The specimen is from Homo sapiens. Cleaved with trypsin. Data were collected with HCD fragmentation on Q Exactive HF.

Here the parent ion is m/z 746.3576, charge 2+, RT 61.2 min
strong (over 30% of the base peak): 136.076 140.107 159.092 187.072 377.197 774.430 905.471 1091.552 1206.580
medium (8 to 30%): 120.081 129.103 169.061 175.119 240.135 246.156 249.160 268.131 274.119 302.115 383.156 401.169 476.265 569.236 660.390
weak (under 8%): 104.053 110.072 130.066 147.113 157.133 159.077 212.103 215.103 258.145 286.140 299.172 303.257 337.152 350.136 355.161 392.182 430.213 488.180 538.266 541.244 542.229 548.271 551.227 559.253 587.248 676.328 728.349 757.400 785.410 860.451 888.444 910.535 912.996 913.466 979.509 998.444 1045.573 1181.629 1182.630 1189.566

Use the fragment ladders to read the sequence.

With m/z 746.3576 and charge 2+, the precursor has a neutral mass of 1490.701 Da.

Reading from the C-terminal end, the y series starts at water plus a proton (19.018):
y1 175.119: +156.101 = R
y2 246.156: +71.037 = A
y3 377.197: +131.041 = M
y4 476.265: +99.068 = V
y? 660.390: +184.125 = a gap, perhaps A + L/I
y? 774.430: +114.040 = N
y? 905.471: +131.041 = M
y? 1091.552: +186.081 = W
y? 1206.580: +115.028 = D
Whole peptide (MH+) minus the last y ion: 285.13 = a gap, perhaps E + R, or V + W

From the N-terminus, the b series, with one proton (1.007) as its origin:
b? 187.072: +186.065 = a gap, perhaps W, or A + D, or E + G
b? 286.140: +99.068 = V
b? 401.169: +115.029 = D
b? 587.248: +186.079 = W

Result: [186.065 Da]VDWMN[184.125 Da]VMAR, incomplete where a mass is shown.

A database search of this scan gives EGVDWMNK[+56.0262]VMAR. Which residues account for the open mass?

186.065 = EG (calculated 186.064)
184.125 = K[+56.0262] (calculated 184.121)
Its calculated mass is 1490.701 Da, and the precursor gives 1490.701.

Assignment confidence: fairly confident, 90%
Explained peaks: 104.053 -> immonium M, 159.077 -> a2, 159.092 -> immonium W, 169.061 -> b2-H2O, 175.119 -> y1, 187.072 -> b2, 215.103 -> int(VD), 246.156 -> y2, 258.145 -> a3, 268.131 -> b3-H2O, 274.119 -> int(DW-CO), 286.140 -> b3, 299.172 -> int(NK[+56.0262]), 302.115 -> int(DW), 377.197 -> y3, 383.156 -> b4-H2O, 401.169 -> b4, 430.213 -> int(MNK[+56.0262]), 476.265 -> y4, 559.253 -> a5, 569.236 -> b5-H2O, 587.248 -> b5, 660.390 -> y5, 757.400 -> y6-NH3, 774.430 -> y6, 888.444 -> y7-NH3, 905.471 -> y7, 998.444 -> b8-H2O, 1091.552 -> y8, 1206.580 -> y9